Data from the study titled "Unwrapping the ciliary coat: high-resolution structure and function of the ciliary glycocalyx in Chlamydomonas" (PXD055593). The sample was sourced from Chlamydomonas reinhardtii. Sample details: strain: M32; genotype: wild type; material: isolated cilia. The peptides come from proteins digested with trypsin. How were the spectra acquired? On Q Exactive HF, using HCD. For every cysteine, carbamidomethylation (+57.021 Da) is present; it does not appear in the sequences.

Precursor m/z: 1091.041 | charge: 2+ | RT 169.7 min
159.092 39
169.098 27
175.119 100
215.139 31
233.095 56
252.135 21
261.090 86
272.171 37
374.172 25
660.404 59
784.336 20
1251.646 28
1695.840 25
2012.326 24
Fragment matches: 175.119 (y1); 660.404 (y6); 261.090 (b2); 374.172 (b3); 233.095 (a2); 215.139 (int. LT); 159.092 (Imm-W)
Candidate sequences: {"MEILAGWEQSNFDSLTALR": "very likely, 90%"}
Mods: none | Matched intensity: 69% | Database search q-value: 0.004 | Protein match: AAA+ ATPase domain-containing protein (CHLRE_06g297850v5, A0A2K3DQQ4) | Precursor neutral mass: 2180.067 Da | Order not shown by the fragments: M1-E2, L4-D13, S14-L18